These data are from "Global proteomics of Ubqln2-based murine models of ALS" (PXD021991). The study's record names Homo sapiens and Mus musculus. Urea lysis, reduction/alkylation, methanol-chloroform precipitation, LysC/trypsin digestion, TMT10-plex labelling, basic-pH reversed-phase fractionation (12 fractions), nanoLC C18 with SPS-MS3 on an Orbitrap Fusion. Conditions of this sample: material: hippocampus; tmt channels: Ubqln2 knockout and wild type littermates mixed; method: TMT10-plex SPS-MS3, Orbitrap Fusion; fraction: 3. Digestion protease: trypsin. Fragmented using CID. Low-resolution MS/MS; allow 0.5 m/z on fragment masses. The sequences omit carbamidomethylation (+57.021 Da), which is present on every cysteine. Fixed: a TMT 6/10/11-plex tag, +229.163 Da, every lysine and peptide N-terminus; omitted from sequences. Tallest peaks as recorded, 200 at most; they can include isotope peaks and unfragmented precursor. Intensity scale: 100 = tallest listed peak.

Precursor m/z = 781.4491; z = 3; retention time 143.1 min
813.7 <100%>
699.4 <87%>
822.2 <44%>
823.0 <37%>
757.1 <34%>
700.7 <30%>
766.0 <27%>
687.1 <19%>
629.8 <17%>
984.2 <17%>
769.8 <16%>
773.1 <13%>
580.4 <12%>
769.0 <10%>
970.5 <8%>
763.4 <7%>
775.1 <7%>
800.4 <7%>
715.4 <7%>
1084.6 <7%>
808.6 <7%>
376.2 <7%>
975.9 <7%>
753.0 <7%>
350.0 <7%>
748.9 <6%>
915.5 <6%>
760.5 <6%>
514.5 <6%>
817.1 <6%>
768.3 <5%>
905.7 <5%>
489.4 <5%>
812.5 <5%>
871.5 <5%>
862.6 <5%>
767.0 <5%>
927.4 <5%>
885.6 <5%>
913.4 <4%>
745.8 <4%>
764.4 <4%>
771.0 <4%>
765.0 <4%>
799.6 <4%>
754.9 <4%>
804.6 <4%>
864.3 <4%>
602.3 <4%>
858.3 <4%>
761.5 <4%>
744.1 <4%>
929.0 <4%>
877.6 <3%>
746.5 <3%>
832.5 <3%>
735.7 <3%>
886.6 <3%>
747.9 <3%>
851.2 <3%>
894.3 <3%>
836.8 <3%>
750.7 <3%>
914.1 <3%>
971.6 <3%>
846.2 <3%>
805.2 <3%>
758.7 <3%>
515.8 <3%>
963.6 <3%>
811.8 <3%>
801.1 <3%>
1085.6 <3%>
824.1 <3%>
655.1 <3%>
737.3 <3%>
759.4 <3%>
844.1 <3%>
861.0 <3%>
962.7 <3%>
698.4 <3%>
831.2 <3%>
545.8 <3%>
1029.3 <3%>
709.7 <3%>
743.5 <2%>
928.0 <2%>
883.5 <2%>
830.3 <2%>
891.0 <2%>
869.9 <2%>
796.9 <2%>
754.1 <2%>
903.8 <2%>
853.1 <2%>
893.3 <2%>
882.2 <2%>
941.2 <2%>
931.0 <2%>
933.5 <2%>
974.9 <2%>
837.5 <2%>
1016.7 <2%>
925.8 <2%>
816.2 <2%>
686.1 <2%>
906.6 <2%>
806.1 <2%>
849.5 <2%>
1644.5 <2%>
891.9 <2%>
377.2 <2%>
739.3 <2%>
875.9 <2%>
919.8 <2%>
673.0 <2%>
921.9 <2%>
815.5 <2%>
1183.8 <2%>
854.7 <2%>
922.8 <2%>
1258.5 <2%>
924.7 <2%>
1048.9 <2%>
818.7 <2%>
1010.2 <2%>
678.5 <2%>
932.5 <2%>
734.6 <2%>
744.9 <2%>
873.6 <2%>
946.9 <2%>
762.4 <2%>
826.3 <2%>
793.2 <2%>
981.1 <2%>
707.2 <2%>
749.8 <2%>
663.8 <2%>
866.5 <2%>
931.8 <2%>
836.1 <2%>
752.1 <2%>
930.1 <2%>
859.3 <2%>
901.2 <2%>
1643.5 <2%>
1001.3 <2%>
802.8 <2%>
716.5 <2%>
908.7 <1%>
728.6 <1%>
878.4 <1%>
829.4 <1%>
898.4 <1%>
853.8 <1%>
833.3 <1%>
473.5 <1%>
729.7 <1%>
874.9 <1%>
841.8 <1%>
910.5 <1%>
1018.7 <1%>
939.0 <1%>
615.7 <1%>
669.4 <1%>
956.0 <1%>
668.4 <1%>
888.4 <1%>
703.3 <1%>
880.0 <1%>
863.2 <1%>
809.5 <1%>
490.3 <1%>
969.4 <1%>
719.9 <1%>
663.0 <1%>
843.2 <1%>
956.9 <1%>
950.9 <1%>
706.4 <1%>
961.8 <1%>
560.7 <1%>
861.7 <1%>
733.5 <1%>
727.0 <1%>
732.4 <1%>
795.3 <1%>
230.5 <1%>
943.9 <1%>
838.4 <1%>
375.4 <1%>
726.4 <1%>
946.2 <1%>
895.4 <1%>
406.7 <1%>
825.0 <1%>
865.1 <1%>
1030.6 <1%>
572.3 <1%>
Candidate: FHPQYQEVNGTLPLIK - almost certain, 99%
Backbone bonds with an ion: 10 of 15
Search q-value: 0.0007
Neutral mass: 2341.325 Da
Residues the ladder does not order: F1-Q4, Y5-E7
Ions assigned:
y1: 376.2
y2: 489.4
y2 13C: 490.3
b7^2: 580.4
y3: 602.3
b8^2: 629.8
b9^2: 687.1
y4: 699.4
b4: 739.3
b11-18^2 or b11-17^2: 757.1
b11^2: 766.0
y5: 812.5
b12-18^2: 813.7
b12^2: 822.2
y6: 913.4
y7: 970.5
y7 13C: 971.6
b15^2: 984.2
y8: 1084.6
y8 13C: 1085.6